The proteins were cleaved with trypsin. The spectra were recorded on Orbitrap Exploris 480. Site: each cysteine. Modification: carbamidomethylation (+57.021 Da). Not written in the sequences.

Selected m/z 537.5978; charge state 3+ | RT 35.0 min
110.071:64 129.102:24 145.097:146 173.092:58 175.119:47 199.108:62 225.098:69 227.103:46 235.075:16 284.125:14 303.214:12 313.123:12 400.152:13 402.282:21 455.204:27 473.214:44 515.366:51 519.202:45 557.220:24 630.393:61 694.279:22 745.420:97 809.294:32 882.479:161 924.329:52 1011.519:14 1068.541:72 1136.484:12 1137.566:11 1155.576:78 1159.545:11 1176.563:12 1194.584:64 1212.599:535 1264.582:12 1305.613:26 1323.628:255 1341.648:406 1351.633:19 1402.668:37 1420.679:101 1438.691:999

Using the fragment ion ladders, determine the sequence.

The precursor m/z of 537.5978 at charge 3+ translates to a neutral mass of 1609.772 Da.

Reading from the C-terminal end, the y series starts at water plus a proton (19.018):
y1 175.119: +156.101 = R
y2 303.214: +128.095 = K
y3 402.282: +99.068 = V
y4 515.366: +113.084 = L/I
y5 630.393: +115.027 = D
y6 745.420: +115.027 = D
y7 882.479: +137.059 = H
y8 1011.519: +129.040 = E
y9 1068.541: +57.022 = G
y10 1155.576: +87.035 = S
y11 1212.599: +57.023 = G
y12 1341.648: +129.049 = E
y13 1438.691: +97.043 = P
Spacing between the final y ion and MH+: 172.09 = a gap consistent with A + T

Sequence with mass gaps: <gap 172.09>PEGSGEHDDLVKR. Any L could be I.

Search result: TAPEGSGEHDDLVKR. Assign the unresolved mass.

TA weighs 172.085, for the gap of 172.09.
Calculated mass 1609.770 Da; observed 1609.772 Da.

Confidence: high
Assigned peaks:
  110.071 imm(H)
  145.097 a2
  173.092 b2
  175.119 y1
  199.108 int PE-CO
  227.103 int PE
  284.125 int PEG
  303.214 y2
  402.282 y3
  515.366 y4
  557.220 int PEGSGE
  630.393 y5
  745.420 y6
  882.479 y7
  1011.519 y8
  1068.541 y9
  1137.566 y10-H2O
  1155.576 y10
  1194.584 y11-H2O
  1212.599 y11
  1323.628 y12-H2O
  1341.648 y12
  1420.679 y13-H2O
  1438.691 y13